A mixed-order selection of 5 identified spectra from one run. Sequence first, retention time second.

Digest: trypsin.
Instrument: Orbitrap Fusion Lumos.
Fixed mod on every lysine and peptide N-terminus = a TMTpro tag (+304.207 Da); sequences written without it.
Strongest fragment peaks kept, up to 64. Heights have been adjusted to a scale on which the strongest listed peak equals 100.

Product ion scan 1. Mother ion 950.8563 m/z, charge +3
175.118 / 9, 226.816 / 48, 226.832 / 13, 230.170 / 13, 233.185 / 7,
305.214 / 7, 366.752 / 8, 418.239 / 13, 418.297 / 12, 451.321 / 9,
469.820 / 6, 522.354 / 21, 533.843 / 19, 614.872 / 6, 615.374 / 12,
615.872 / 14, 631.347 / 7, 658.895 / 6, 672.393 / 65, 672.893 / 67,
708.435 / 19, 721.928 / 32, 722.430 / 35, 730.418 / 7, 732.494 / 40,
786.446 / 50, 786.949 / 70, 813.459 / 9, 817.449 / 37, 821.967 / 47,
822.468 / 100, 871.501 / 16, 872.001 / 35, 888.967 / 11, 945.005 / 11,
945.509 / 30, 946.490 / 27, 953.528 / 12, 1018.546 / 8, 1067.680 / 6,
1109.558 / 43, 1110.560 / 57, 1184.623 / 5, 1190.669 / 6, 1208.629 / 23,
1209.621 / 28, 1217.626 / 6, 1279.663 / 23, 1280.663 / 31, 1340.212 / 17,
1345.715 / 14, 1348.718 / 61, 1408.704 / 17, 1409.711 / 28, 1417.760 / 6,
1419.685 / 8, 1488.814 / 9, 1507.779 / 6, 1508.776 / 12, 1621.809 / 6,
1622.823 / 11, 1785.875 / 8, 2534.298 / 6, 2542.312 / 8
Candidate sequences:
- LKSEYNVEAVYESVNVATAR, probability 99%
Peak identities: 175.118 is y1, 305.214 is intact tag, 418.239 is y4, 418.297 is b1, 533.843 is b4 2+, 615.374 is b5 2+, 615.872 is b5 2+ isotope, 631.347 is y6, 672.393 is b6 2+, 672.893 is b6 2+ isotope, 721.928 is b7 2+, 722.430 is b7 2+ isotope, 730.418 is y7, 786.446 is b8 2+, 786.949 is b8 2+ isotope, 813.459 is b9-NH3 2+, 817.449 is y8, 821.967 is b9 2+, 871.501 is b10 2+, 946.490 is y9, 1109.558 is y10, 1110.560 is y10 isotope, 1208.629 is y11, 1279.663 is y12, 1280.663 is y12 isotope, 1408.704 is y13, 1409.711 is y13 isotope, 1507.779 is y14, 1621.809 is y15
RT: 77.1 min

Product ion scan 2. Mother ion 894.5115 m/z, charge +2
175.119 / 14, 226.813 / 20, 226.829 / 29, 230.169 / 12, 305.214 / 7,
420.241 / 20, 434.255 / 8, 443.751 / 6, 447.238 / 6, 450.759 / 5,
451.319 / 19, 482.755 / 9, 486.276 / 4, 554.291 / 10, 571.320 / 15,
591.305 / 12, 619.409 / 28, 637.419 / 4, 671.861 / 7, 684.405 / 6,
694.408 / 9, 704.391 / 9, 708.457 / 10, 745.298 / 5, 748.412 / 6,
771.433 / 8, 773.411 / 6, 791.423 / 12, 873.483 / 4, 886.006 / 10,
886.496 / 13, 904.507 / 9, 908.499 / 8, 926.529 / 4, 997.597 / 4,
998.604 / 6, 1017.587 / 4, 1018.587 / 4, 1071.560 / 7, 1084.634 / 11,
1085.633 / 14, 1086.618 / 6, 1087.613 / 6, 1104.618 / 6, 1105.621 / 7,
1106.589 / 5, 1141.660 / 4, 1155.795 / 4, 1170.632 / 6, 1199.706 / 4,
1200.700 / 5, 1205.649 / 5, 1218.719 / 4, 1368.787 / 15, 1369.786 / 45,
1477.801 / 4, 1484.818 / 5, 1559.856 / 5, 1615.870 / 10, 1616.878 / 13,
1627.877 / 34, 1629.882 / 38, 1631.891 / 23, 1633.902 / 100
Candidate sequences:
- DGNISLLSLPVAER, probability 99%
Peak identities: 175.119 is y1, 305.214 is intact tag, 420.241 is b1, 434.255 is y8-NH3 2+, 554.291 is y5-NH3, 571.320 is y5, 591.305 is b3, 684.405 is y6, 704.391 is b4, 771.433 is y7, 773.411 is b5-H2O, 791.423 is b5, 886.006 is p-NH3 2+, 886.496 is b6-H2O, 904.507 is b6, 997.597 is y9, 1017.587 is b7, 1018.587 is b7 isotope, 1084.634 is y10, 1085.633 is y10 isotope, 1086.618 is b8-H2O, 1087.613 is b8-H2O isotope, 1104.618 is b8, 1105.621 is b8 isotope, 1199.706 is b9-H2O, 1200.700 is b9-H2O isotope, 1368.787 is y13
RT: 81.3 min

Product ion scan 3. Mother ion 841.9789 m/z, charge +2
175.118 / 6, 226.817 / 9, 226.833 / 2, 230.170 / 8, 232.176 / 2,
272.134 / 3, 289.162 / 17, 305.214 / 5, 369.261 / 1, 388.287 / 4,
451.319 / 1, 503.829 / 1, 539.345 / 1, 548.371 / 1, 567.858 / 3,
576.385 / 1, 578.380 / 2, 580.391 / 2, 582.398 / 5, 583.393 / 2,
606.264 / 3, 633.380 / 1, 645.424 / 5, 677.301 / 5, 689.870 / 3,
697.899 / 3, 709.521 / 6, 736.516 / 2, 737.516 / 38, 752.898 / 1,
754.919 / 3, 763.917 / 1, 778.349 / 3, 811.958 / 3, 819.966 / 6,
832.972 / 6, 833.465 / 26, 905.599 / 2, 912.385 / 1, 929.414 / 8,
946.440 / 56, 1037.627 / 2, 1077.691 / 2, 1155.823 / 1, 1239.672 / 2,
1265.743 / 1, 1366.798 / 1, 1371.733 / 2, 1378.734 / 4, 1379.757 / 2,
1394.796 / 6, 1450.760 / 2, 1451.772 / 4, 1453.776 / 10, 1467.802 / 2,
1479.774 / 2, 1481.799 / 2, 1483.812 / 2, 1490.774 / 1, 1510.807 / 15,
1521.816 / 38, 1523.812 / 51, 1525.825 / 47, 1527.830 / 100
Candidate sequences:
- KPATAGMENR, probability 99%
Peak identities: 175.118 is y1, 272.134 is y2-NH3, 289.162 is y2, 305.214 is intact tag, 539.345 is b5 2+, 567.858 is b6 2+, 606.264 is y5, 633.380 is b7 2+, 677.301 is y6, 697.899 is b8 2+, 709.521 is a1, 737.516 is b1, 754.919 is b9 2+, 778.349 is y7, 832.972 is p-H2O 2+, 833.465 is p-NH3 2+, 905.599 is b3, 929.414 is y9-NH3, 946.440 is y9, 1077.691 is b5, 1265.743 is b7, 1366.798 is a8, 1394.796 is b8
RT: 36.5 min

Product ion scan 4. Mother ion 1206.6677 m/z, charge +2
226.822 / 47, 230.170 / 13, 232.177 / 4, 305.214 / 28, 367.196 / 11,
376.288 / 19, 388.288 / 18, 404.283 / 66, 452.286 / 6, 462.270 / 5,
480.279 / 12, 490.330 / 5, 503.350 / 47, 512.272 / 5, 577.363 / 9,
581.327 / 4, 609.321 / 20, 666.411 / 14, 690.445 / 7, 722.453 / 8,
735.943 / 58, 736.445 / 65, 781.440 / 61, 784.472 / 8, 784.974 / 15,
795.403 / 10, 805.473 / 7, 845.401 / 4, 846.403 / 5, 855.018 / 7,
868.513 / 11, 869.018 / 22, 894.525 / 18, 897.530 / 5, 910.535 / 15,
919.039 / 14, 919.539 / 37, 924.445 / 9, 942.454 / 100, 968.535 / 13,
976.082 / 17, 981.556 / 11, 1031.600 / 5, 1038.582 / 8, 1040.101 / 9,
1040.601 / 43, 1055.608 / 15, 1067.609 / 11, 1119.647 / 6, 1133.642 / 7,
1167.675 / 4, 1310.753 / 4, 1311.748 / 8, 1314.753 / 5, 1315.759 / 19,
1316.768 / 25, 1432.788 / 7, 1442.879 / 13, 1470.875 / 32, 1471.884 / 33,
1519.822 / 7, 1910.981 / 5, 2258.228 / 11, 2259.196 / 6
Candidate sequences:
- VVYDISGKPPATIEWE, probability 99%
Peak identities: 305.214 is intact tag, 367.196 is int(PPAT), 376.288 is a1, 404.283 is b1, 480.279 is int(PPATI), 490.330 is int(GK), 503.350 is b2, 512.272 is int(PATIE), 577.363 is int(SGK), 609.321 is int(PPATIE), 666.411 is b3, 690.445 is int(ISGK), 735.943 is b8 2+, 736.445 is b8 2+ isotope, 781.440 is b4, 784.472 is b9 2+, 784.974 is b9 2+ isotope, 845.401 is y7, 846.403 is y7 isotope, 868.513 is b11 2+, 869.018 is b11 2+ isotope, 894.525 is b5, 919.039 is b12 2+, 924.445 is y8-H2O, 942.454 is y8, 981.556 is b6, 1038.582 is b7, 1040.101 is b14 2+, 1442.879 is a8, 1470.875 is b8, 1471.884 is b8 isotope
RT: 83.1 min

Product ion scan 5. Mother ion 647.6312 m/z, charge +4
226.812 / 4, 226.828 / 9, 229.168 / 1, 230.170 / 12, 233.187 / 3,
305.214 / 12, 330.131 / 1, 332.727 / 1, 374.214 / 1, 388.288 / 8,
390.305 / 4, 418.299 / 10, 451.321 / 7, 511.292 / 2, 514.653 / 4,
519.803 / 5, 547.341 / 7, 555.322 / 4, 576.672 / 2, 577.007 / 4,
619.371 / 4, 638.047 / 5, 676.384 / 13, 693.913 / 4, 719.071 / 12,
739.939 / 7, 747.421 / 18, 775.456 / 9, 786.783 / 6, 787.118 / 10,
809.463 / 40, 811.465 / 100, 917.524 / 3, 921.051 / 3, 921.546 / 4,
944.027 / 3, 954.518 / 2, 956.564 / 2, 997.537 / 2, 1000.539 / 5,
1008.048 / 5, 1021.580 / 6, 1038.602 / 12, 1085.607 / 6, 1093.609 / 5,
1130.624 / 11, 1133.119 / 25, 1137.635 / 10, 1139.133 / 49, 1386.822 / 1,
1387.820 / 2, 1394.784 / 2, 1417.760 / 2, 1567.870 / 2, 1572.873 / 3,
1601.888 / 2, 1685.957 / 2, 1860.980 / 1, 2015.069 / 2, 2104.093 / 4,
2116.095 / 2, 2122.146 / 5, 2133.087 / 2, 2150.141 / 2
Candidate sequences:
- IEEALGEKAPYNGRK, probability 99%
Peak identities: 305.214 is intact tag, 330.131 is int(EEA), 332.727 is y3 2+, 390.305 is a1, 418.299 is b1, 451.321 is y1, 511.292 is y6-NH3 2+, 514.653 is y8 3+, 519.803 is y6 2+, 547.341 is b2, 555.322 is y7 2+, 576.672 is y10 3+, 577.007 is y10 3+ isotope, 619.371 is int(GEK), 638.047 is y12 3+, 676.384 is b3, 739.939 is b8 2+, 747.421 is b4, 775.456 is b9 2+, 917.524 is b6, 921.051 is y11 2+, 921.546 is y11 2+ isotope, 956.564 is y12 2+, 1021.580 is y6-NH3, 1038.602 is y6, 1085.607 is y14 2+
RT: 60.5 min